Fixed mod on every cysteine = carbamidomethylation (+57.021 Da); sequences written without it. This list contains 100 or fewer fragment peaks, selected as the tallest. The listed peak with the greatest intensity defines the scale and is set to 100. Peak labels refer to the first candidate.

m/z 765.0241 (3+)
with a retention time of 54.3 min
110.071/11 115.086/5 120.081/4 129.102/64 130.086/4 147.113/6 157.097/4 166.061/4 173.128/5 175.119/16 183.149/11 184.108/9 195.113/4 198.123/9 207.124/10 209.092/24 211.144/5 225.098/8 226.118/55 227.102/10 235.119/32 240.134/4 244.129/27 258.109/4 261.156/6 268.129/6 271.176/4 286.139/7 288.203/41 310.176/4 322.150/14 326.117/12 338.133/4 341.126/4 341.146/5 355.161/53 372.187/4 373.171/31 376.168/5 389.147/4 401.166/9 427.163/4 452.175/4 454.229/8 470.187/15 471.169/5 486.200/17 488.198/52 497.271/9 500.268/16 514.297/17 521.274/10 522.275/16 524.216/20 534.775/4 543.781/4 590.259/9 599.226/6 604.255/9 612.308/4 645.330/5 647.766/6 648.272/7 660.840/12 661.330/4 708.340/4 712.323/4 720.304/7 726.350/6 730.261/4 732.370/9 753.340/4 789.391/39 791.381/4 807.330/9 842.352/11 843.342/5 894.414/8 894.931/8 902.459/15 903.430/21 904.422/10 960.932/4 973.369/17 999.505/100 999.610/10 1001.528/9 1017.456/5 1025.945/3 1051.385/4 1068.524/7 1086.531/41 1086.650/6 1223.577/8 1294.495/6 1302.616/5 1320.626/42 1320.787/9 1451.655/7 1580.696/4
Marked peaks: 175.119 -> y1 | 288.203 -> y2 | 514.297 -> y4 | 732.370 -> y6 | 789.391 -> y7 | 500.268 -> y9²⁺ | 543.781 -> y10²⁺ | 612.308 -> y11²⁺ | 660.840 -> y12²⁺ | 903.430 -> y16²⁺ | 244.129 -> b2 | 373.171 -> b3 | 488.198 -> b4 | 842.352 -> b7 | 604.255 -> b10²⁺ | 647.766 -> b11²⁺ | 271.176 -> y2-NH3 | 497.271 -> y4-NH3 | 534.775 -> y10-H2O²⁺ | 226.118 -> b2-H2O | 227.102 -> b2-NH3 | 355.161 -> b3-H2O | 470.187 -> b4-H2O | 471.169 -> b4-NH3 | 183.149 -> internal PL-CO | 207.124 -> internal PH-CO | 211.144 -> internal PL | 225.098 -> internal HS | 235.119 -> internal PH | 258.109 -> internal QE | 322.150 -> internal PHS | 341.146 -> internal DPQ | 389.147 -> internal QEM | 486.200 -> internal PQEM | 110.071 -> imm H | 648.272 -> b11²⁺ M+1
Interpretation: DKEDPQEMPHSPLGSMPEIR (secure)
Cleavages seen: 13 of 19
Species: Homo sapiens
Observed mass: 2292.050 Da
Order taken from the database: D1-K2, P5-E7, P12-L13, S15-M16, P17-E18

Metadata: The sample under study is from Homo sapiens. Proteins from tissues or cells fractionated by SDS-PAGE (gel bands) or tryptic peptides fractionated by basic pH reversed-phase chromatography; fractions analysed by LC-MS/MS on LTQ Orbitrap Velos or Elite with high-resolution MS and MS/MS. Sample details: clinical group: histologically normal; time: adult; material: CD8+ T cells; extract: basic reversed-phase peptide fractionation; method: basic reversed-phase fractionation, LTQ Orbitrap Elite; fraction: 07. Protease: trypsin. Frag. method: HCD.